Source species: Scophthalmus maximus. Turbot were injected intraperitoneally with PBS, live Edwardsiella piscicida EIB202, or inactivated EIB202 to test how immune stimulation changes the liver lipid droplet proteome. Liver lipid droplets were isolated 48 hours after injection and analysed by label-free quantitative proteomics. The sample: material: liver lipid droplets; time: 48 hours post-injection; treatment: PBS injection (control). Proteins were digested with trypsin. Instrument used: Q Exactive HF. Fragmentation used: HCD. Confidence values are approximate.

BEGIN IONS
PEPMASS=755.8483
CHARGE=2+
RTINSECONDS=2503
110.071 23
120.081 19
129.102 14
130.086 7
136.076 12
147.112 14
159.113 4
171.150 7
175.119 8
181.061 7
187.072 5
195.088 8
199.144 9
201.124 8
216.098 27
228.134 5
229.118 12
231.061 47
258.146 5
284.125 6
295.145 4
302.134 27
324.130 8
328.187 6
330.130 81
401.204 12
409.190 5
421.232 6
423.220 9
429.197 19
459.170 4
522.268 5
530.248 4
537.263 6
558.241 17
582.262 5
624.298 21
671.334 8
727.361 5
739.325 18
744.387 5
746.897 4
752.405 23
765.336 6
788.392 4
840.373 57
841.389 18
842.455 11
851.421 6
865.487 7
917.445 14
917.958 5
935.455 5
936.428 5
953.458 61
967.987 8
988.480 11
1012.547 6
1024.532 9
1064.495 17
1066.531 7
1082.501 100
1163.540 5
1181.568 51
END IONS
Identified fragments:
147.112: y1 +K
423.220: y3 +FE
537.263: y4 +N
624.298: y5 +S
739.325: y6 +D
840.373: y7 +T
953.458: y8 +L
1082.501: y9 +E
1181.568: y10 +V
231.061: b2 +N[Deamidated]D
330.130: b3 +V
429.197: b4 +V
558.241: b5 +E
129.102: y1-18
130.086: y1-17
258.146: y2-18
935.455: y8-18
936.428: y8-17
1064.495: y9-18
302.134: a3
401.204: a4
530.248: a5
171.150: int VV-28
199.144: int VV
201.124: int VE-28
229.118: int VE
328.187: int VVE
120.081: imm(F)
Suggested sequence: N[Deamidated]DVVELTDSNFEK (prob. 98%)
Modified residues: deamidation on N1
Elemental formula: C64H99N15O27
Error: -1.0 ppm
Neutral mass: 1509.682 Da
Stretches of unproven order: N1-D2, F11-E12